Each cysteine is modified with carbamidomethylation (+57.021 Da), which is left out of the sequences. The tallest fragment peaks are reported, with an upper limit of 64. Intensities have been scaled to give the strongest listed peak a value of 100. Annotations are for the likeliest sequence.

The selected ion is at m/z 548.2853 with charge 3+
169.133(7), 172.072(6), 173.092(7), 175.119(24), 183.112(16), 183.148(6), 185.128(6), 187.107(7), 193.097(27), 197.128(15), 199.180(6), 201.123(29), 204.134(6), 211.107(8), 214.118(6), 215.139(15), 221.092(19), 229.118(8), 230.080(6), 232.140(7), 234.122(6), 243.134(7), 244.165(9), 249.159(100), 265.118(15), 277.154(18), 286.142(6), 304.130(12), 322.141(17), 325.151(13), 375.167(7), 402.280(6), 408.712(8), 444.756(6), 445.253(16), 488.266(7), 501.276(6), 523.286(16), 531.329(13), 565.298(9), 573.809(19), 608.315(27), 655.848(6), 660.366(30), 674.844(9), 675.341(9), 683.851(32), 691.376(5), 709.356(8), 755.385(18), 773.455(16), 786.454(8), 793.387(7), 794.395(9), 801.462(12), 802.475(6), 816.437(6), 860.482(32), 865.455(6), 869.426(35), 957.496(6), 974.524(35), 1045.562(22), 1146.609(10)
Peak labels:
  175.119 y_1+
  402.280 y_3+
  531.329 y_4+
  660.366 y_5+
  773.455 y_6+
  860.482 y_7+
  974.524 y_8+
  1045.562 y_9+
  523.286 y_9++
  1146.609 y_10+
  573.809 y_10++
  683.851 y_12++
  277.154 b_2+
  957.496 y_8-NH3+
  565.298 y_10-NH3++
  674.844 y_12-H2O++
  675.341 y_12-NH3++
  249.159 a_2+
  173.092 internal TA
  183.112 internal SL-H2O
  193.097 internal GY-CO
  201.123 internal SL
  211.107 internal EV-H2O
  215.139 internal LE-CO
  221.092 internal GY
  229.118 internal EV
  243.134 internal LE
  265.118 internal YT
  304.130 internal GYT-H2O
  322.141 internal GYT
Match: YIGYTANSLEEVKR
Estimated probability: 99%
Chemical formula: C73H115N19O24
Error: -1.3 ppm
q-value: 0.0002
Protein: Thiamine-phosphate synthase 1 (thiE1, O66833)
Protein's organism: Aquifex aeolicus
Neutral mass: 1641.834 Da
Specificity: one end was not made by the enzyme
Residues the ladder does not order: Y1-I2, G3-Y4, V12-K13

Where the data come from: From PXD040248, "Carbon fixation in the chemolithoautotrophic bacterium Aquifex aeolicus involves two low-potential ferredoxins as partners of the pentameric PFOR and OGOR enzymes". The sample comes from Aquifex aeolicus. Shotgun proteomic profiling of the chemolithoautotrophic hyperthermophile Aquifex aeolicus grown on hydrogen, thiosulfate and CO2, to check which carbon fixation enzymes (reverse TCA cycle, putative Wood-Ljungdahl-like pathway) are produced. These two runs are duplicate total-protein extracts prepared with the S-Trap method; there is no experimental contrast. The sample: strain: VF5; material: cells; medium: SME mineral medium with thiosulfate under H2/CO2; time: late exponential phase; extract: total protein extract (5% SDS), S-Trap digestion. The peptides come from proteins digested with trypsin. Spectra were recorded on Q Exactive using HCD fragmentation.